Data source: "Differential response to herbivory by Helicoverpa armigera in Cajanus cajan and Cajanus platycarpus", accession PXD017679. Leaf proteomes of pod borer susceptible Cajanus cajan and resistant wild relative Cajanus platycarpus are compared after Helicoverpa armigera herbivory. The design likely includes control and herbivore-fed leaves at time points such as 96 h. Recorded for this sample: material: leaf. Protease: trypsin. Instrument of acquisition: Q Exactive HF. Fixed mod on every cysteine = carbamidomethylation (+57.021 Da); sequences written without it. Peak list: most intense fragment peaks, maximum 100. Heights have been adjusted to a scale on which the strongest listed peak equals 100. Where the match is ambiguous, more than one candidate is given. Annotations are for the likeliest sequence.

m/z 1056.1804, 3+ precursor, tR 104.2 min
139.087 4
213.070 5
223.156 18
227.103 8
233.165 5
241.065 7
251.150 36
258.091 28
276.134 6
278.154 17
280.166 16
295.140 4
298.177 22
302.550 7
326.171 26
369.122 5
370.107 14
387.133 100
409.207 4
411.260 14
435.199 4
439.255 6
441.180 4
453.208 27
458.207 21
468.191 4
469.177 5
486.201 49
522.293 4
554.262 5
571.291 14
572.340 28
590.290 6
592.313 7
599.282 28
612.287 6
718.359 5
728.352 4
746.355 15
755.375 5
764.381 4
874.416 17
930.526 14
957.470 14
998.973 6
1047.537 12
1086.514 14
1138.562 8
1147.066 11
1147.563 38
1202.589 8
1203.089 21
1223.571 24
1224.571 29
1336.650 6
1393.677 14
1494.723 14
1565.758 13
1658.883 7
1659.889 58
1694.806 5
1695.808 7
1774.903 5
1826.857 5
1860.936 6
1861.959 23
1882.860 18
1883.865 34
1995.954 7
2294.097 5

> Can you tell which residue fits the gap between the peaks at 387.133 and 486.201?
The peaks are 99.068 apart, matching valine (V) with residue mass 99.068.

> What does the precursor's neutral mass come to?
Mass (neutral) 3165.519 Da, computed as (m/z − 1.00728) × 3.

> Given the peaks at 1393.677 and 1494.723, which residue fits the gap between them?
The step is 101.046; threonine (T) has residue mass 101.048 and matches it.

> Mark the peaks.
int PE at 227.103, b2+ at 258.091, int FQ at 276.134, y2+ at 278.154, int PSL-H2O at 280.166, int PSL at 298.177, int PEV at 326.171, b3-H2O+ at 369.122, b3+ at 387.133, int PSLI at 411.260, int PEVL at 439.255, a4+ at 458.207, b4-H2O+ at 468.191, b4+ at 486.201, a5+ at 571.291, y5+ at 592.313, b5+ at 599.282, y10++ at 612.287, a6+ at 718.359, b6+ at 746.355, y6+ at 755.375, b7+ at 874.416, y8+ at 957.470, y9+ at 1086.514, y21-NH3++ at 1138.562, y21++ at 1147.066, y22-NH3++ at 1202.589, y22-NH3++ isotope at 1203.089, y10+ at 1223.571, y10+ isotope at 1224.571, y11+ at 1336.650, y12+ at 1393.677, y13+ at 1494.723, y14+ at 1565.758, y15+ at 1694.806, y15+ isotope at 1695.808, y17+ at 1882.860, y17+ isotope at 1883.865, y18+ at 1995.954, b21-NH3+ at 2294.097

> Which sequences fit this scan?
1) CPEVLFQPSLIGMEATGIHETTYNSIMK [99%]
Apparently also in the isolation window: HLSDPFGNNLLTVIAGSAER, 2+, precursor 1056.05. Ions: b2+ at 251.150, b4+ at 453.208, y6+ at 590.290, y16+ at 1658.883, y18+ at 1860.936